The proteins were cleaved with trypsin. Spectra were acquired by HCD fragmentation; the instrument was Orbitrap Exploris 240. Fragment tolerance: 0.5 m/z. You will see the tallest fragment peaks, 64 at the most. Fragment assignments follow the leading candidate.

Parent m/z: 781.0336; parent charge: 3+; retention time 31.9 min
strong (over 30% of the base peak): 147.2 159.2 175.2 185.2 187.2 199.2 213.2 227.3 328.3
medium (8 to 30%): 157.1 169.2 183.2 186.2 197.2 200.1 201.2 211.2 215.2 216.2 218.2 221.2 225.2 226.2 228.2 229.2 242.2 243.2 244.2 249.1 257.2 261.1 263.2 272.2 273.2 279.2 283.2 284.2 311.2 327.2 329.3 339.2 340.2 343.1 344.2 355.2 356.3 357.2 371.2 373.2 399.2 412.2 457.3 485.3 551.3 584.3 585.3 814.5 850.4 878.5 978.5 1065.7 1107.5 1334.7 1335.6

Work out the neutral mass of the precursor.
That works out to 2340.079 Da: (m/z − 1.00728) × 3.

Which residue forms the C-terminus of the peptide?
The residue is arginine (R).

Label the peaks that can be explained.
  175.2 y1 +R
  211.2 y3++ +MD
  584.3 y4 +Y
  850.4 y6 +HE
  978.5 y7 +Q
  1107.5 y8 +E
  1334.7 y10 +NL
  213.2 b2 +VI
  328.3 b3 +D
  157.1 y1-H2O
  272.2 y2-H2O
  185.2 a2
  1335.6 y10 13C

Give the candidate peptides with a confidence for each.
VIDVGALDSHNLEQHEYMDR - 99%